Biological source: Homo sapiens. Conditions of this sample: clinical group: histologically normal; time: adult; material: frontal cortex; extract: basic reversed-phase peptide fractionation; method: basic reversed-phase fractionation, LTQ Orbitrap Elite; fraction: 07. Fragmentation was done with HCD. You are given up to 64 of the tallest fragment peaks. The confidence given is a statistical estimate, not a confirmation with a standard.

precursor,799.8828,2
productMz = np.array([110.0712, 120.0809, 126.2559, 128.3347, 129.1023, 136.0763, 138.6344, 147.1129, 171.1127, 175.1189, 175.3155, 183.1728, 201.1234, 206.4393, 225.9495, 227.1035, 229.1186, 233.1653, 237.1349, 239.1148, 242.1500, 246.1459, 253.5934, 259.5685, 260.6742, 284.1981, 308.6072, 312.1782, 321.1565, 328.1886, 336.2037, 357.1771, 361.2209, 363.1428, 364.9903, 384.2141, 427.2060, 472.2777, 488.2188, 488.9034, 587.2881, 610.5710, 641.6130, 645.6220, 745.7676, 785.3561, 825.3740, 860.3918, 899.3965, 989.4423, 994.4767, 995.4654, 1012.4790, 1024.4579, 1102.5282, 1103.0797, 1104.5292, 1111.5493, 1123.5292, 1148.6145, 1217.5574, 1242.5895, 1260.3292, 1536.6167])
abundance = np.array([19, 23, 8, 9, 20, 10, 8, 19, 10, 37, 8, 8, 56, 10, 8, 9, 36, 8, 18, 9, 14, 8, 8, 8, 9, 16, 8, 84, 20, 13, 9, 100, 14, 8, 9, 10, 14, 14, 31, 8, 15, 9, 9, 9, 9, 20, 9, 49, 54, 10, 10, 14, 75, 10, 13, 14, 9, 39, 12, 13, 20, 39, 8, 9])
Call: DLQMVLNQTEDHR
Match probability: 99%
PTMs: none | Elemental formula: C65H107N21O24S | Calculated mass: 1597.7519 Da | Precursor mass error: -0.5 ppm | Explained intensity: 53% | Bonds covered: 9 of 12 | Protein: V-type proton ATPase 116 kDa subunit a 1 (ATP6V0A1, Q93050) | Protein positions: 267-279 | Organism: Homo sapiens | Neutral mass: 1597.751 Da
Peak labels: [(175.1189, "y1"), (312.1782, "y2"), (427.2060, "y3"), (785.3561, "y6"), (899.3965, "y7"), (1012.4790, "y8"), (1111.5493, "y9"), (1242.5895, "y10"), (229.1186, "b2"), (357.1771, "b3"), (488.2188, "b4"), (587.2881, "b5"), (994.4767, "y8-H2O"), (201.1234, "a2"), (242.1500, "int LQ"), (110.0712, "imm H")]